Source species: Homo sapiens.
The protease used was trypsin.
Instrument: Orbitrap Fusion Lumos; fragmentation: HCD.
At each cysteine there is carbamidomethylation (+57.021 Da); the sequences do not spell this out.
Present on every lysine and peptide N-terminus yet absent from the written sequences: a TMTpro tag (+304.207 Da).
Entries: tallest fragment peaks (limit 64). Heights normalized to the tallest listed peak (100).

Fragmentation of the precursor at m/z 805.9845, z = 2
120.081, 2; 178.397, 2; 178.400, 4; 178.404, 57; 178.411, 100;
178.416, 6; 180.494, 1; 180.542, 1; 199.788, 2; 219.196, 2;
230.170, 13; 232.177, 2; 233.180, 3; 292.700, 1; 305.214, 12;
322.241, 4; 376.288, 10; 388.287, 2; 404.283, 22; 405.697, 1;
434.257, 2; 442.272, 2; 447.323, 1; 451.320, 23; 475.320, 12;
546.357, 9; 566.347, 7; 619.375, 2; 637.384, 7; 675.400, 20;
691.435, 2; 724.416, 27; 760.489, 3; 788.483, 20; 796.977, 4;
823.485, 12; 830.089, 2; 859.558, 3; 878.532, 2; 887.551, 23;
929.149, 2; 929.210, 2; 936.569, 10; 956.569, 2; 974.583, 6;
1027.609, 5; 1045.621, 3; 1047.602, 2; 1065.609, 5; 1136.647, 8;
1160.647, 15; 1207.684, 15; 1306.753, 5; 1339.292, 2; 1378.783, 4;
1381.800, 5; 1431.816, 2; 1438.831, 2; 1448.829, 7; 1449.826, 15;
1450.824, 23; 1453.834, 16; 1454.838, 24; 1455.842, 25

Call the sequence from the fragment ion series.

The 2+ precursor at m/z 805.9845 corresponds to a neutral mass of 1609.954 Da.

For the y series, read from the C-terminus and start from water plus a proton (19.018):
y1 451.320: +432.302 = K(+304.21)
y2 566.347: +115.027 = D
y3 637.384: +71.037 = A
y4 724.416: +87.032 = S
y5 823.485: +99.069 = V
y6 936.569: +113.084 = L/I
y7 1065.609: +129.040 = E
y8 1136.647: +71.038 = A
y9 1207.684: +71.037 = A
From the last y ion up to MH+: 403.28 = V with the terminal +304.21

Starting from a proton (1.007), the b series reads from the N-terminus:
b1 404.283: +403.276 = V with the terminal +304.21
b2 475.320: +71.037 = A
b3 546.357: +71.037 = A
b4 675.400: +129.043 = E
b5 788.483: +113.083 = L/I
b6 887.551: +99.068 = V
b7 974.583: +87.032 = S
b8 1045.621: +71.038 = A
b9 1160.647: +115.026 = D
Step from the last b ion to MH+ less water: 432.30 = K(+304.21)

Sequence matched: VAAELVSADK (theoretical mass 1609.954 Da). These steps cannot tell L from I.

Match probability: 99%
Peaks accounted for: intact tag (305.214) | a1 (376.288) | b1 (404.283) | a2 (447.323) | y1 (451.320) | b2 (475.320) | b3 (546.357) | y2 (566.347) | y3-H2O (619.375) | y3 (637.384) | b4 (675.400) | y4 (724.416) | a5 (760.489) | b5 (788.483) | prec-H2O++ (796.977) | y5 (823.485) | a6 (859.558) | b6 (887.551) | y6 (936.569) | b7-H2O (956.569) | b7 (974.583) | b8-H2O (1027.609) | b8 (1045.621) | y7-H2O (1047.602) | y7 (1065.609) | y8 (1136.647) | b9 (1160.647) | y9 (1207.684)